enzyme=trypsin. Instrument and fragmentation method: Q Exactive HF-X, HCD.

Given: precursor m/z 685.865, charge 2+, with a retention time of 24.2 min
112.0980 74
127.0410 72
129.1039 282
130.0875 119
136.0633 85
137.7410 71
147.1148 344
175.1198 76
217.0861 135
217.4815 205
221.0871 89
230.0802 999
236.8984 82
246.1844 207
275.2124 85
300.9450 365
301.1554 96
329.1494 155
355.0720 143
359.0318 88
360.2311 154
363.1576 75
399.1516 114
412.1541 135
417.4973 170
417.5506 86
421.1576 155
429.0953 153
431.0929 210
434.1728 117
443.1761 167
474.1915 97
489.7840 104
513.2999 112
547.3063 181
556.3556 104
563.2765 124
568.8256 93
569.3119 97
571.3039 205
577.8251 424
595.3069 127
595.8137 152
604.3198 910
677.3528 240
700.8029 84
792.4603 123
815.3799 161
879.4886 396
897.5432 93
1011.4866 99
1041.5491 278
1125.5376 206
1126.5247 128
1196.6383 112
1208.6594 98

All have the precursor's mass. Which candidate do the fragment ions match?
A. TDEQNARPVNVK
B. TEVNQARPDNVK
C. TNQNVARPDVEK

Answer: A (TDEQNARPVNVK). Matched fragment ions of the b and y series: 13 for A, 7 for B and 1 for C.

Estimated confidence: 0.99
Peak identities:
  129.1039 y1-18
  130.0875 y1-17
  147.1148 y1
  217.0861 b2
  246.1844 y2
  360.2311 y3
  474.1915 b4
  513.2999 y9^2+
  556.3556 y5
  563.2765 b10^2+
  568.8256 y10-18^2+
  569.3119 y10-17^2+
  577.8251 y10^2+
  677.3528 p-17^2+
  815.3799 b7
  897.5432 y8
  1011.4866 b9
  1125.5376 b10